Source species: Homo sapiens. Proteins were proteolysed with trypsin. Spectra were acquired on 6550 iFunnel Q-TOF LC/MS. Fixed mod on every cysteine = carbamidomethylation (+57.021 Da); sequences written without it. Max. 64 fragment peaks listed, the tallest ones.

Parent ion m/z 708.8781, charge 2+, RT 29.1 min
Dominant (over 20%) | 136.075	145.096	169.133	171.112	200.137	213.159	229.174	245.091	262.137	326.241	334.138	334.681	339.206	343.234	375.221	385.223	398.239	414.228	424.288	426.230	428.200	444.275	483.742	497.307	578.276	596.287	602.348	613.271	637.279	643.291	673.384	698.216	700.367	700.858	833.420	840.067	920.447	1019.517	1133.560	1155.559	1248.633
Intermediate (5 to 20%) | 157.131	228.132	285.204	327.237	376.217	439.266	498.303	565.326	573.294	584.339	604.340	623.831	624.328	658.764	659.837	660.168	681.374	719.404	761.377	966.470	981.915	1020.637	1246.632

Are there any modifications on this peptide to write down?
Modifications to report: none.

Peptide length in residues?
Residue count: 13.

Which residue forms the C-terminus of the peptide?
Lysine (K)

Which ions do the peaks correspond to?
  262.137 y2
  375.221 y3
  602.348 y5
  673.384 y6
  833.420 y7
  920.447 y8
  1019.517 y9
  1133.560 y10
  1246.632 y11
  623.831 y11^2
  171.112 b2
  398.239 b4
  497.307 b5
  584.339 b6
  700.367 precursor-17^2
  624.328 y11^2+i

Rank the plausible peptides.
VALNVSCANLLDK
Reliability: almost certain

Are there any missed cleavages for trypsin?
Zero.

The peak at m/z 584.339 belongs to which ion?
The m/z 584.339 peak is b6, meaning the first 6 residues (VALNVS), charge 1+.